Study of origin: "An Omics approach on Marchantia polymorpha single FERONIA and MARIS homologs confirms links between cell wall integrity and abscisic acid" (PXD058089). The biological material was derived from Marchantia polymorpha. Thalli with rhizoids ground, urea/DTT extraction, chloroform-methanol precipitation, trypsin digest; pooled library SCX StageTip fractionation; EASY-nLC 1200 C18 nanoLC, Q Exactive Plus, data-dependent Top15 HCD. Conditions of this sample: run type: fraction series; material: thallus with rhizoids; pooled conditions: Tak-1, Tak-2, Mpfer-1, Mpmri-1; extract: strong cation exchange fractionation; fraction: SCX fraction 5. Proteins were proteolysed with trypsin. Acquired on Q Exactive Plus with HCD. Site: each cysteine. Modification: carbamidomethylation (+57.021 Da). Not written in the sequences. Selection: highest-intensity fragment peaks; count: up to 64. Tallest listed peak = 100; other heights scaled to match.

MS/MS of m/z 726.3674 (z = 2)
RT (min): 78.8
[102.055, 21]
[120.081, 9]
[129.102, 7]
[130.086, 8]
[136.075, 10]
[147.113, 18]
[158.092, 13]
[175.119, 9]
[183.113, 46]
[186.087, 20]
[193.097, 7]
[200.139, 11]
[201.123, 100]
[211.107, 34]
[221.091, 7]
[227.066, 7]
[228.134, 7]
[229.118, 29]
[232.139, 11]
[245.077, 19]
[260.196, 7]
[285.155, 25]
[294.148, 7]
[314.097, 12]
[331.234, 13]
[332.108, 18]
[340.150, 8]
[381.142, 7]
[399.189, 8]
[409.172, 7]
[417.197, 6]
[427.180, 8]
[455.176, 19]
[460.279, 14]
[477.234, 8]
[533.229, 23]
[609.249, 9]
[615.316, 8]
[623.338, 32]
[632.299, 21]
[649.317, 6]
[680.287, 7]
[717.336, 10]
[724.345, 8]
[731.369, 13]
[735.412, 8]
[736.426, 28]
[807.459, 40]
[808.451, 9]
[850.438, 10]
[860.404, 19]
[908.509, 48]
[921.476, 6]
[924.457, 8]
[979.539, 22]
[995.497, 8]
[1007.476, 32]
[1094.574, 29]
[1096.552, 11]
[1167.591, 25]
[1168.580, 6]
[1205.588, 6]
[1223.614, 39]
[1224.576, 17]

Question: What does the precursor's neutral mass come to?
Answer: 1450.720 Da, the result of (m/z minus 1.00728) times 2.

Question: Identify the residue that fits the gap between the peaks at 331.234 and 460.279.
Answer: Here the gap is 129.045, a match for glutamate (E) with its residue mass of 129.043.

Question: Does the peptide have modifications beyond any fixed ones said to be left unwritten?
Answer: Nope.

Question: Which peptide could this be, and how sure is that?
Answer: EVEDATALYEAIK - 0.99

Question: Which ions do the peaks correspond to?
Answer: a2 = 201.123 | y8 = 908.509 | y7 = 807.459 | y11 = 1223.614 | b2-H2O = 211.107 | y5 = 623.338 | b2 = 229.118 | y10 = 1094.574 | y6 = 736.426 | y9 = 979.539 | a1 = 102.055 | b4-H2O = 455.176 | int ED = 245.077 | y1 = 147.113 | y4 = 460.279 | y3 = 331.234 | imm(Y) = 136.075 | int ALYE = 477.234 | y1-NH3 = 130.086 | b3-H2O = 340.150 | y2 = 260.196 | y1-H2O = 129.102 | int ED-H2O = 227.066
Likely co-fragmented peptide: ESDIFEVVGEDGR/2 at m/z 726.34, with y1 = 175.119 | y2 = 232.139 | b3 = 332.108 | y5 = 533.229 | y6 = 632.299 | y7 = 731.369 | y9 = 1007.476